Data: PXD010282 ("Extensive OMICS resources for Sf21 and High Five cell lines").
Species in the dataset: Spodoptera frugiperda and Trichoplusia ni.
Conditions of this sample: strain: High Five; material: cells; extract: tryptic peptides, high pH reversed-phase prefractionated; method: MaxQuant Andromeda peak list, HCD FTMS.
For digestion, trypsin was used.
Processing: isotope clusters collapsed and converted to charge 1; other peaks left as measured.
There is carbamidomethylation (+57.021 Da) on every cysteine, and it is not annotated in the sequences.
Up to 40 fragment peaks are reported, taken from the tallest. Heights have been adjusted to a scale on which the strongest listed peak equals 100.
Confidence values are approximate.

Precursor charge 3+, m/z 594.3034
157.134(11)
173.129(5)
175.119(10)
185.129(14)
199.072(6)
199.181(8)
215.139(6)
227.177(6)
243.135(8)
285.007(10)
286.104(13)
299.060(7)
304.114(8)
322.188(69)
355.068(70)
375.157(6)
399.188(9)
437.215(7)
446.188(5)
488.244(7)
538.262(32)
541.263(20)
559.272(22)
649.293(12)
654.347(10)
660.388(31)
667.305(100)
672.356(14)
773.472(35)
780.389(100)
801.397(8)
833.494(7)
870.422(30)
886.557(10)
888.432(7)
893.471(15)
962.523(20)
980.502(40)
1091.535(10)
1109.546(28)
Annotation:
175.119 y1 +R
322.188 y2 +F
437.215 y3 +D
538.262 y4 +T
667.305 y5 +E
780.389 y6 +L
893.471 y7 +L
980.502 y8 +S
1109.546 y9 +E
185.129 b2 +IA
559.272 b6
672.356 b7 +I
801.397 b8 +E
888.432 b9 +S
649.293 y5-H2O
1091.535 y9-H2O
541.263 b6-H2O
654.347 b7-H2O
870.422 b9-H2O
157.134 a2
199.181 int. LL-CO
215.139 int. TI
227.177 int. LL
243.135 int. IE
286.104 int. SDT-H2O
304.114 int. SDT
Proposed peptide: IAASDTIESLLETDFR
Confidence: high
Other candidates: none
Formula: C77H125N19O29; Calculated monoisotopic mass: 1779.8891 Da; Precursor mass error: -0.4 ppm; Cleavages seen: 11 of 15; Precursor neutral mass: 1779.888 Da; Order taken from the database: I1-A2, A3-T6